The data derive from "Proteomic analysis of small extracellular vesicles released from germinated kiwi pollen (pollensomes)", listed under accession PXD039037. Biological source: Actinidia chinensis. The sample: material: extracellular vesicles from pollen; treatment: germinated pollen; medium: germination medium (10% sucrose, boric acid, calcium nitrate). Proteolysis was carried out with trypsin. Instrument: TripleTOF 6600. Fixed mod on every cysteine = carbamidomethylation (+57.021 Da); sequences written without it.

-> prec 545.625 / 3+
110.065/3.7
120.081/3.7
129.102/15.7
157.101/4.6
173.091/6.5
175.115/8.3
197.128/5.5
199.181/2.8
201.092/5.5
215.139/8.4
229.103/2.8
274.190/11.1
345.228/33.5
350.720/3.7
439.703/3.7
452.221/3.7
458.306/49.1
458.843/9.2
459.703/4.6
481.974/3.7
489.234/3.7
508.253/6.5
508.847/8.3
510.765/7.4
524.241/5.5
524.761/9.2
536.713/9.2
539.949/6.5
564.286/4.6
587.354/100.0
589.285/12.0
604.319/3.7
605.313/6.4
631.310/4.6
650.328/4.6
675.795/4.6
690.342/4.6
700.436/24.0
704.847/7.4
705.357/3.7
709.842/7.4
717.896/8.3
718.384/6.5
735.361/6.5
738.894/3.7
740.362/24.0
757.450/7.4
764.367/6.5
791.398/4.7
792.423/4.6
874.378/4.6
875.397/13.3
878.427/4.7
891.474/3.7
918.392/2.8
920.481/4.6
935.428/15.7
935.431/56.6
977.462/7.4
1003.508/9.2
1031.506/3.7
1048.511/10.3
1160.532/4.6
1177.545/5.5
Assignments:
| m/z | ion |
|---|---|
| 274.19 | y2 |
| 345.23 | y3 |
| 458.31 | y4 |
| 587.35 | y5 |
| 700.44 | y6 |
| 350.72 | y6++ |
| 757.45 | y7 |
| 717.90 | y14++ |
| 508.25 | b5 |
| 650.33 | b7 |
| 764.37 | b8 |
| 878.43 | b9 |
| 439.70 | b9++ |
| 935.43 | b10 |
| 1048.51 | b11 |
| 524.76 | b11++ |
| 1177.55 | b12 |
| 589.29 | b12++ |
| 918.39 | b10-NH3 |
| 459.70 | b10-NH3++ |
| 1031.51 | b11-NH3 |
| 1160.53 | b12-NH3 |
| 173.09 | a2 |
| 539.95 | precursor-NH3+++ |
Proposed peptide: AELGHAANNGLEIAVR (near certain, 99%)
Formula: C69H115N23O23; Calculated mass: 1633.8536 Da; Bond coverage: 10 of 15; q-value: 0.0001; From protein: L-ascorbate peroxidase (CEY00_Acc32260, A0A2R6P7L3); Protein positions: 64-79; Protein's organism: Actinidia chinensis; Measured neutral mass: 1633.853 Da; Order taken from the database: A1-E2, L3-H5, V15-R16